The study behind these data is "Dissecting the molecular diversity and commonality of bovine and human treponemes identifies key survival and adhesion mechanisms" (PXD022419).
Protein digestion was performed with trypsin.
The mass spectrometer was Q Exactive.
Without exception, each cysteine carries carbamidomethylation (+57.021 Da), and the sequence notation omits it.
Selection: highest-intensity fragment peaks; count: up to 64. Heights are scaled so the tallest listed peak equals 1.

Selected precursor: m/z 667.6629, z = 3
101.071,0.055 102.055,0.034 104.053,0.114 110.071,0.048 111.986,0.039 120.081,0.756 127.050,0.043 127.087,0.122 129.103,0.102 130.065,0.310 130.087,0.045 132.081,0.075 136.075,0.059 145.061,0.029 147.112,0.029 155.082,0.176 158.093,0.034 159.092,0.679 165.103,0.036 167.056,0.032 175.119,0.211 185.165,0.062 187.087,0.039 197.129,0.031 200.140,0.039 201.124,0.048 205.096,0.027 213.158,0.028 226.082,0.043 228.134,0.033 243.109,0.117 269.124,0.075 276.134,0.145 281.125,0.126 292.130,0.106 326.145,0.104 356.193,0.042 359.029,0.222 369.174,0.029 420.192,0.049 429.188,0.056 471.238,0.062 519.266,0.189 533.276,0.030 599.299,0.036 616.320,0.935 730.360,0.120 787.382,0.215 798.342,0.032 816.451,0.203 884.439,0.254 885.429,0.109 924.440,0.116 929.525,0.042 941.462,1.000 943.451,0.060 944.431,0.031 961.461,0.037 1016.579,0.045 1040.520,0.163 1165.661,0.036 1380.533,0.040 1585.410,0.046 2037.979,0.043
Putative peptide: SGFQLNQWVGPGNPSAWR
Certainty: 0.99
Next best: none
Chemical formula: C91H129N27O25 | Theoretical neutral mass: 1999.9653 Da | Mass error: +0.8 ppm | Intensity explained: 74% | Backbone bonds with an ion: 12 of 17 | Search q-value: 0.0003
Matched peaks: 101.071 Q immonium, 120.081 F immonium, 127.050 b2-H2O, 127.087 int. GP-CO, 145.061 b2, 155.082 int. GP, 158.093 y1-NH3, 159.092 W immonium, 175.119 y1, 200.140 int. LN-CO, 205.096 int. GF, 228.134 int. LN, 243.109 int. NQ, 269.124 int. PGN, 276.134 int. FQ, 292.130 b3, 326.145 int. GPGN, 356.193 int. QLN, 420.192 b4, 429.188 int. NQW, 471.238 y9(2+), 519.266 y4, 533.276 b5, 599.299 y5-NH3, 616.320 y5, 730.360 y6, 787.382 y7, 884.439 y8, 924.440 y9-NH3, 941.462 y9, 943.451 b8-H2O, 944.431 b8-NH3, 961.461 b8, 1040.520 y10